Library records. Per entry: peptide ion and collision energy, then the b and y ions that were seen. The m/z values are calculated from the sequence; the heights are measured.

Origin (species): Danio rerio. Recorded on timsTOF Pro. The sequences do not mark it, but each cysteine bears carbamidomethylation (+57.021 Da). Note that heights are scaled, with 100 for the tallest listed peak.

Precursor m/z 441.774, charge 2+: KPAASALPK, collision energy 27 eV
244.166=83[y2] 297.192=71[b3] 357.250=100[y3] 368.229=56[b4] 428.287=14[y4] 455.261=45[b5] 515.319=47[y5] 526.298=38[b6] 586.356=56[y6] 639.382=73[b7]
657.393=53[y7] 754.446=61[y8]

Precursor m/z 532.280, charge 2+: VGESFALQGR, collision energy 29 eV
360.199=46[y3] 473.283=53[y4] 520.240=38[b5] 544.320=100[y5] 591.277=37[b6] 691.389=72[y6] 704.361=17[b7] 778.421=46[y7] 889.441=13[b9] 907.463=37[y8]
964.485=72[y9]

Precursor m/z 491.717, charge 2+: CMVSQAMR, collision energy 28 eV
292.078=20[b2] 306.159=8[y2] 377.197=20[y3] 391.147=13[b3] 505.255=13[y4] 592.287=92[y5] 606.237=3[b5] 677.275=5[b6] 691.356=100[y6] 808.315=6[b7]
822.396=22[y7]

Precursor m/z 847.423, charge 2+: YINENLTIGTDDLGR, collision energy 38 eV
232.140=38[y2] 277.155=7[b2] 345.224=8[y3] 391.198=32[b3] 460.251=39[y4] 520.240=32[b4] 575.278=37[y5] 634.283=18[b5] 676.326=20[y6] 733.348=91[y7]
747.367=45[b6] 846.432=100[y8] 848.415=44[b7] 947.479=18[y9] 961.499=8[b8] 1060.563=7[y10] 1119.568=8[b10] 1174.606=11[y11] 1303.649=7[y12] 1417.692=25[y13]

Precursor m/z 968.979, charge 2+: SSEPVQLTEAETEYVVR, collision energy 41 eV
274.187=70[y2] 304.114=69[b3] 373.256=66[y3] 401.167=78[b4] 500.235=82[b5] 536.319=58[y4] 628.294=85[b6] 665.362=66[y5] 741.378=78[b7] 766.409=31[y6]
842.425=82[b8] 895.452=58[y7] 966.489=64[y8] 971.468=28[b9] 1042.505=42[b10] 1095.532=100[y9] 1171.548=34[b11] 1196.579=79[y10] 1272.595=33[b12] 1309.663=46[y11]
1437.722=40[y12]